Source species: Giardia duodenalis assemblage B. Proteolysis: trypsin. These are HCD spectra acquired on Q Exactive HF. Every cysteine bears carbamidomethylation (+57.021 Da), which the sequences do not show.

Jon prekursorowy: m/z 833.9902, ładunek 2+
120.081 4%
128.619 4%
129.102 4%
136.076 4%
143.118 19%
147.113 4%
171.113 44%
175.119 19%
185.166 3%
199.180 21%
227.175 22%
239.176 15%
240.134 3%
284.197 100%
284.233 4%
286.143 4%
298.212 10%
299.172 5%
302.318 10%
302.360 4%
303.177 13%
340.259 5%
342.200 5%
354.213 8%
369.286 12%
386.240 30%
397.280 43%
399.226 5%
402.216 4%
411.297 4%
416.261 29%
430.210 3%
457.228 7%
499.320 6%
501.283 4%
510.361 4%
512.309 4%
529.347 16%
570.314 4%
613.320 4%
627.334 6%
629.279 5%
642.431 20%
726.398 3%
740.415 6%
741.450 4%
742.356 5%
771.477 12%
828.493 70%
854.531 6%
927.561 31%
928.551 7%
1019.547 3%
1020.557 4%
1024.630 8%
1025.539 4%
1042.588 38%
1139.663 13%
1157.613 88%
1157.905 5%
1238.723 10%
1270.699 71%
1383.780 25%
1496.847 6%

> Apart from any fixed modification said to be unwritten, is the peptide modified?
Negative.

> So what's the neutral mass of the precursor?
It is 1665.966 Da, since (m/z − 1.00728) × 2 gives that value.

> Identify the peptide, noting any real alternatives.
AVILLDDVGELILQR
Estimated confidence: 99%

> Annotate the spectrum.
  143.118 a2
  171.113 b2
  175.119 y1
  199.180 int. IL-28
  227.175 int. IL
  284.197 b3
  303.177 y2
  340.259 int. ILL
  342.200 int. LLD
  369.286 a4
  397.280 b4
  399.226 int. VGEL
  416.261 y3
  457.228 int. LLDD
  510.361 b5
  529.347 y4
  627.334 y11-17^2+
  642.431 y5
  740.415 b7
  771.477 y6
  828.493 y7
  927.561 y8
  1042.588 y9
  1157.613 y10
  1270.699 y11
  1383.780 y12
Likely interfering peptide: AGLGMVDGLLEILPAAK (2+), giving y1 147.113, b4 299.172, y4 386.240, b5 430.210, y5 499.320, y7 741.450, y8 854.531, y11 1139.663